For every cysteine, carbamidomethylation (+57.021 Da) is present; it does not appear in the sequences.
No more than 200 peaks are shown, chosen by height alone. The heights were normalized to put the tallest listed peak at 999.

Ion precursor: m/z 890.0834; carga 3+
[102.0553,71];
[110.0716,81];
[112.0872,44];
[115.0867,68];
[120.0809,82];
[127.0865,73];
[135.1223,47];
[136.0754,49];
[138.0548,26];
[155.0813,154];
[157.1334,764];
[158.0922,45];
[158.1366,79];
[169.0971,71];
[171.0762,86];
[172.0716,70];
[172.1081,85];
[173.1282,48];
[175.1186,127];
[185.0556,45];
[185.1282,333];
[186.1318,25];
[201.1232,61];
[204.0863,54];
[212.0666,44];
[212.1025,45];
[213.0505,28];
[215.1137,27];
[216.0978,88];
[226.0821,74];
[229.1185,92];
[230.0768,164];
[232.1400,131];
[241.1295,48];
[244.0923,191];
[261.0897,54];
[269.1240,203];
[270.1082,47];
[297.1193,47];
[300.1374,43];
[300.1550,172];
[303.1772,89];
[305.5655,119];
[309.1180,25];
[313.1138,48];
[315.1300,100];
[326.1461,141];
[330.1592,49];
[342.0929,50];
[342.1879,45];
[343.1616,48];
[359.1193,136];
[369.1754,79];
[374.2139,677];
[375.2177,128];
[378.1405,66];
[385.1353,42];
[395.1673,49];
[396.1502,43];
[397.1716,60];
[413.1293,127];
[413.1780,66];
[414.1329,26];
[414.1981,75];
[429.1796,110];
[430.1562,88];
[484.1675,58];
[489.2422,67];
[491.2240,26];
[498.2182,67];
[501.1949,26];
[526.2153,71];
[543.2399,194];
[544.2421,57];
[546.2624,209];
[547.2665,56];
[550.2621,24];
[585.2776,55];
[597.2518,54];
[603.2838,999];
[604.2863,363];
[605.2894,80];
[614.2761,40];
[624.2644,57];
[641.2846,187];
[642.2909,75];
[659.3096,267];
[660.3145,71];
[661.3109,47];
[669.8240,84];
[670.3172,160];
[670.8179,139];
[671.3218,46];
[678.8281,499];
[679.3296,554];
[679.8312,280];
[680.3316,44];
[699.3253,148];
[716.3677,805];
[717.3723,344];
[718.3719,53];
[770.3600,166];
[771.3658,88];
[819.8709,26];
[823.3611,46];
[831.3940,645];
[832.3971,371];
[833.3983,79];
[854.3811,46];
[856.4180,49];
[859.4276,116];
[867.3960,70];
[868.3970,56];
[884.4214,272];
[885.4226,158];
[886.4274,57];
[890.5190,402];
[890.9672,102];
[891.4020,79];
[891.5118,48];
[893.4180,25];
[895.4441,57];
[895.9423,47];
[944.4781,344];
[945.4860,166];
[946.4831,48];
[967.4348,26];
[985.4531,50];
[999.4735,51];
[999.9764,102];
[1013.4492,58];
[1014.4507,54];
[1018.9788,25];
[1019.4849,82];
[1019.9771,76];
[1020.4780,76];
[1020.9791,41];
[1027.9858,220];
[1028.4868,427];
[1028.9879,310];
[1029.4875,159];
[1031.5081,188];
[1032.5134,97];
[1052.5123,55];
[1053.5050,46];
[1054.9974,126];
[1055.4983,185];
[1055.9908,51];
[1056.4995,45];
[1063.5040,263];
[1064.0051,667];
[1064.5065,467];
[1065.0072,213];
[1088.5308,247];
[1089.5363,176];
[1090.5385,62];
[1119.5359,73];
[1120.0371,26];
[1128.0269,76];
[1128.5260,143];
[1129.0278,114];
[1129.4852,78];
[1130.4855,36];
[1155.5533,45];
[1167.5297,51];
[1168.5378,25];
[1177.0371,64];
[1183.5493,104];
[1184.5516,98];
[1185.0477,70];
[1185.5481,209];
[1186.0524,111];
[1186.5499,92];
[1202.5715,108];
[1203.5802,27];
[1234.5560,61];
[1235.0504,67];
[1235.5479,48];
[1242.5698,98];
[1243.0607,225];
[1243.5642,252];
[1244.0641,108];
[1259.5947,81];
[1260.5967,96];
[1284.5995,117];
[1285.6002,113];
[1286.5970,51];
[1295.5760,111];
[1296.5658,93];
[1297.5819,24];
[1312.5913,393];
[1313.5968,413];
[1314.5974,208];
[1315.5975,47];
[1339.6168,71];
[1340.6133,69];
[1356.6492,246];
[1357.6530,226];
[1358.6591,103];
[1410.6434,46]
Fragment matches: y1 +R (175.1186), y2 +G (232.1400), y3 +A (303.1772), y4 +A (374.2139), y5 +D (489.2422), y6 +G (546.2624), y7 +G (603.2838), y8 +L (716.3677), y9 +D (831.3940), y10 +L (944.4781), y11 +S (1031.5081), y12 +G (1088.5308), y13 +N (1202.5715), y14 +G (1259.5947), y15 +P (1356.6492), y15++ (678.8281), y21++ (999.4735), y22++ +G (1027.9858), y23++ +A (1063.5040), y24++ +E (1128.0269), y26++ +DN (1242.5698), b2 +AL (185.1282), b3 +D (300.1550), b4 +N (414.1981), b5 +E (543.2399), b6 +A (614.2761), b9 +GGR (884.4214), b11 +PA (1052.5123), b12 +M (1183.5493), b13 +E (1312.5913), y1-NH3 (158.0922), y2-NH3 (215.1137), y7-H2O (585.2776), y13-NH3 (1185.5481), y15-NH3 (1339.6168), y15-H2O++ (669.8240), y15-NH3++ (670.3172), y22-H2O++ (1018.9788), y23-NH3++ (1054.9974), b4-NH3 (397.1716), b5-NH3 (526.2153), b6-NH3 (597.2518), b9-NH3 (867.3960), b13-NH3 (1295.5760), a2 (157.1334), a12 (1155.5533), a13 (1284.5995), internal PG-CO (127.0865), internal PG (155.0813), internal PA (169.0971), internal GN (172.0716), internal SL-CO (173.1282), internal SL (201.1232), internal NE-CO (216.0978), internal NE-H2O (226.0821), internal LD (229.1185), internal DN (230.0768), internal NE (244.0923), internal ME (261.0897), internal PGN (269.1240), internal NEA-H2O (297.1193), internal PAM (300.1374), internal NEA (315.1300), internal PGNG (326.1461), internal AGGR (342.1879), internal LDN (343.1616), internal DNE (359.1193), internal PGNGS (413.1780), internal PAME (429.1796), internal DNEA (430.1562), imm E (102.0553), imm R-NH3 (112.0872), a2 13C (158.1366), b2 13C (186.1318), y4 13C (375.2177), b5 13C (544.2421), y6 13C (547.2665), y7 13C (604.2863), y7 13C2 (605.2894), y15-NH3++ 13C (670.8179), y15-NH3++ 13C2 (671.3218), y15++ 13C (679.3296), y15++ 13C2 (679.8312), y15++ 13C3 (680.3316), y8 13C (717.3723), y8 13C2 (718.3719), y9 13C (832.3971), y9 13C2 (833.3983), b9-NH3 13C (868.3970), b9 13C (885.4226), b9 13C2 (886.4274), y10 13C (945.4860), y10 13C2 (946.4831), y21++ 13C (999.9764), y22++ 13C (1028.4868), y22++ 13C2 (1028.9879), y22++ 13C3 (1029.4875), y11 13C (1032.5134), y23-NH3++ 13C (1055.4983), y23-NH3++ 13C2 (1055.9908), y23-NH3++ 13C3 (1056.4995), y12 13C (1089.5363), y12 13C2 (1090.5385), y24++ 13C (1128.5260), y24++ 13C2 (1129.0278), b12 13C (1184.5516), y13-NH3 13C (1186.5499), y13 13C (1203.5802), y26++ 13C (1243.0607), y26++ 13C2 (1243.5642), y26++ 13C3 (1244.0641), y14 13C (1260.5967), a13 13C (1285.6002), a13 13C2 (1286.5970), b13 13C (1313.5968), b13 13C2 (1314.5974), b13 13C3 (1315.5975), y15-NH3 13C (1340.6133), y15 13C (1357.6530), y15 13C2 (1358.6591)
Matches:
#1 ALDNEAGGRPAMEPGNGSLDLGGDAAGR (99%)
Calculated mass: 2667.2307 Da
Mass error: -0.9 ppm
Source protein: Heterogeneous nuclear ribonucleoprotein U (Hnrnpu, Q8VEK3)
Protein positions: 41-68
Precursor neutral mass: 2667.228 Da
Residues whose order the peaks leave open: A1-L2, G8-R9, P10-A11

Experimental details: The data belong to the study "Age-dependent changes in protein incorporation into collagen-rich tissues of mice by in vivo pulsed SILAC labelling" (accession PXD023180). The sample material stems from Mus musculus. Conditions of this sample: treatment: pulsed SILAC heavy lysine diet. Enzyme: trypsin. The fragmentation method was HCD.